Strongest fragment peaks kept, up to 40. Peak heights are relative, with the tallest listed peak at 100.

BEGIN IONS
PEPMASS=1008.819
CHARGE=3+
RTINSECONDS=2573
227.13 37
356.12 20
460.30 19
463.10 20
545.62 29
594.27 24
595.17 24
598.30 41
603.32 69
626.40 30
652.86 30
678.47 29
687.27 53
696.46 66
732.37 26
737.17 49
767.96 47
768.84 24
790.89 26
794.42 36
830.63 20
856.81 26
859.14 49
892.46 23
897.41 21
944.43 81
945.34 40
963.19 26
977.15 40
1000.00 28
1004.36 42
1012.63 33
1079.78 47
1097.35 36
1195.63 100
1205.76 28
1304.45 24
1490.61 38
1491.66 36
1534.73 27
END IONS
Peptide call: (pyro)-QEHQRENGQDVSVPELPSGQTVIGHDGK (confidence 0.90)
Mods: cyclisation to pyroglutamate on the N-terminus
Chemical formula: C126H198N40O47
Monoisotopic mass: 3023.4333 Da
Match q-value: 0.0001
Precursor neutral mass: 3023.435 Da
Annotated peaks: 626.40 is y6, 1195.63 is y12, 598.30 is y12^2, 1534.73 is y15 +PEL, 767.96 is y15^2, 1205.76 is b10, 603.32 is b10^2, 1304.45 is b11 +V, 652.86 is b11^2, 696.46 is b12^2 +S, 1490.61 is b13 +V, 794.42 is b14^2 +P, 859.14 is b15^2 +E, 944.43 is b8-H2O, 545.62 is y16^3 or b9^2, 945.34 is b8-H2O+i, 1491.66 is b13+i

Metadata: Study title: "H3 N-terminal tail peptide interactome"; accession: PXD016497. Biological source: Xenopus laevis. Sample conditions: material: egg extract; extract: biotinylated H3.3 N-terminal tail peptide pull-down, streptavidin beads. The digest was prepared with trypsin. Which instrument and fragmentation? Orbitrap Fusion and HCD. MS2 resolution: low (0.5 m/z tolerance).